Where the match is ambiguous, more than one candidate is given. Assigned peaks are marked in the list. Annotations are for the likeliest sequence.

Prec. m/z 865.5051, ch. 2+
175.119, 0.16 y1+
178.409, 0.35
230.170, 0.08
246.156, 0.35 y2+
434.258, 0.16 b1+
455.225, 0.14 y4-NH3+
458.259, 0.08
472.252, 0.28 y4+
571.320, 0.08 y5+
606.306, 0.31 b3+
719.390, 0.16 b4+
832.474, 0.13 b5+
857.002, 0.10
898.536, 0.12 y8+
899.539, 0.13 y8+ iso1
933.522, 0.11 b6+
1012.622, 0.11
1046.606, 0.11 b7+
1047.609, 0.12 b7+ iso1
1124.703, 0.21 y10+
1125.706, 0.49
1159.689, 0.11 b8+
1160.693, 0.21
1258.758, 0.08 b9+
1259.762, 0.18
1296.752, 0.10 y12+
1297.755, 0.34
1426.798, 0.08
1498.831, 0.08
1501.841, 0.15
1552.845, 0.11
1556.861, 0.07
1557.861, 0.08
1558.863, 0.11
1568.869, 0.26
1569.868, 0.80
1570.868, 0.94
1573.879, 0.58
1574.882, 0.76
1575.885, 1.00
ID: [TMTpro]-EGDLITLLVPEAR
Chance of being right: 0.99
Close rivals: none in contention
Modified residues: a TMTpro tag on the N-terminus | Elemental formula: C71[13C]7H133N17[15N]2O24 | Calculated monoisotopic mass: 1728.9946 Da | Precursor error: +0.6 ppm | Share of listed intensity explained: 29% | Backbone bonds with an ion: 10 of 12 | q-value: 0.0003 | Source protein: BAR/IMD domain-containing adapter protein 2 (BAIAP2, Q9UQB8) | Location: 398-410 | Measured neutral mass: 1728.996 Da | Residues whose order the peaks leave open: G2-D3, P10-E11

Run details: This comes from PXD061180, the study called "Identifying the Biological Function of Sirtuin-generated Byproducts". Biological source: Homo sapiens. Recorded for this sample: strain: HCT116; material: cell lysate; extract: soluble fraction after 48-58 °C heat gradient; multiplexed treatments: water control, O-acetyl-ADP-ribose, ADP-ribose, nicotinamide, NAD, AMP (1 mM each). Enzyme: trypsin. Tandem mass spectra were obtained on Orbitrap Fusion Lumos by means of HCD fragmentation.